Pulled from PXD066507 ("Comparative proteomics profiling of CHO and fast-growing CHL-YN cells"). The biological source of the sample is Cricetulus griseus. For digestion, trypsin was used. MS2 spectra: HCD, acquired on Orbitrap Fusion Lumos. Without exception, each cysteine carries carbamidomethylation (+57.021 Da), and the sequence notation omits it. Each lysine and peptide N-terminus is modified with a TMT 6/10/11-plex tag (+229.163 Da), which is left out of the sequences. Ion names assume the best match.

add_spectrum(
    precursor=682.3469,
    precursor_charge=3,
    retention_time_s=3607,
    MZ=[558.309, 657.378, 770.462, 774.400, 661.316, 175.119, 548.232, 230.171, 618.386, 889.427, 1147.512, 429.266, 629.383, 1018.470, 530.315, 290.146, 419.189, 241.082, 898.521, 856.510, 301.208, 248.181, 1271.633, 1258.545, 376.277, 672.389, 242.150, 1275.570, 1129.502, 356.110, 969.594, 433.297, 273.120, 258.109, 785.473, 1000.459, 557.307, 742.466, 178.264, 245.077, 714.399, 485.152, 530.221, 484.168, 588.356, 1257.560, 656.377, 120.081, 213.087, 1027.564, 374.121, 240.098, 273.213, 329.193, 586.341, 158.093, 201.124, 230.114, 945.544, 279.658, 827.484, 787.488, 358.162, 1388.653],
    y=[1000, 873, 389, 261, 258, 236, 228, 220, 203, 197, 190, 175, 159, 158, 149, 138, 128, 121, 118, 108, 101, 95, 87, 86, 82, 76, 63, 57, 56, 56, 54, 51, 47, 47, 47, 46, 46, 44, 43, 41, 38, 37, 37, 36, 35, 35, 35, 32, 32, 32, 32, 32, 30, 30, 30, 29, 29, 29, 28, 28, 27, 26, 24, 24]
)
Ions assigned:
175.119	y1
290.146	y2
419.189	y3
548.232	y4
661.316	y5
774.400	y6
889.427	y7
1018.470	y8
1147.512	y9
1275.570	y10
1388.653	y11
301.208	b1
429.266	b2
558.309	b3
657.378	b4
770.462	b5
898.521	b6
1027.564	b7
1271.633	b9
158.093	y1-NH3
273.120	y2-NH3
530.221	y4-H2O
1000.459	y8-H2O
1129.502	y9-H2O
1257.560	y10-H2O
1258.545	y10-NH3
273.213	a1
530.315	a3
629.383	a4
742.466	a5
230.114	int QE-CO
240.098	int QE-H2O
242.150	int LQ
245.077	int ED
258.109	int QE
356.110	int EED-H2O
358.162	int EDL
374.121	int EED
230.171	whole tag
Peptide call: AQEVLQEEDLIEEDR
Probability: 99%
Modifications: only the fixed ones; Theoretical neutral mass: 2044.0163 Da; Precursor error: +1.2 ppm; Cleavages seen: 14 of 14; Neutral mass: 2044.019 Da; Order taken from the database: none